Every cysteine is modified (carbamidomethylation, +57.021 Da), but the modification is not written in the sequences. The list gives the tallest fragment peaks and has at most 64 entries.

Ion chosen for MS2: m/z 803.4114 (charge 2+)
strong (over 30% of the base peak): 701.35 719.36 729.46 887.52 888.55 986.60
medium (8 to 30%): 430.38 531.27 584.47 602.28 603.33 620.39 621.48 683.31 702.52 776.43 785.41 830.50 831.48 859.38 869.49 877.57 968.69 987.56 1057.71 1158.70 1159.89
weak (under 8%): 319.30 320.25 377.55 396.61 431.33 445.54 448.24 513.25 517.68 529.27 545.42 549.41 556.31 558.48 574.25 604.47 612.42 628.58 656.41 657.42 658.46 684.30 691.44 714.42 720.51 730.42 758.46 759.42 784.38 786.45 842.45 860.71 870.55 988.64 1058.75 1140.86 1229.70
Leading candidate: N(deam)GGFATAVGTPDVVTAK 0.95
Formula: C70H112N18O25
Share of listed intensity explained: 75%
Bonds covered: 8 of 16
From protein: N-acetylmuramoyl-L-alanine amidase (SLIV_27125, A0ABM5R7J6)
Position in protein: 567-583
Organism: Streptomyces lividans
Measured neutral mass: 1604.808 Da
What each peak is:
319.30 y3
729.46 y7
830.50 y8
887.52 y9
986.60 y10
1057.71 y11
1158.70 y12
1229.70 y13
448.24 b5
549.41 b6
620.39 b7
719.36 b8
776.43 b9
877.57 b10
869.49 y9-H2O
531.27 b6-H2O
602.28 b7-H2O
701.35 b8-H2O
758.46 b9-H2O
859.38 b10-H2O
691.44 a8
702.52 b8-H2O M+1
720.51 b8 M+1
730.42 y7 M+1
831.48 y8 M+1
888.55 y9 M+1
987.56 y10 M+1
1058.75 y11 M+1
1159.89 y12 M+1

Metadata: Biological source: Streptomyces lividans TK24. Conditions of this sample: strain: TK24; material: culture supernatant (secretome); medium: minimal medium; time: late-log exponential phase; method: in-solution digestion. For digestion, trypsin was used. Ions fragmented via CID. Expect fragment mass errors of up to 0.5 m/z.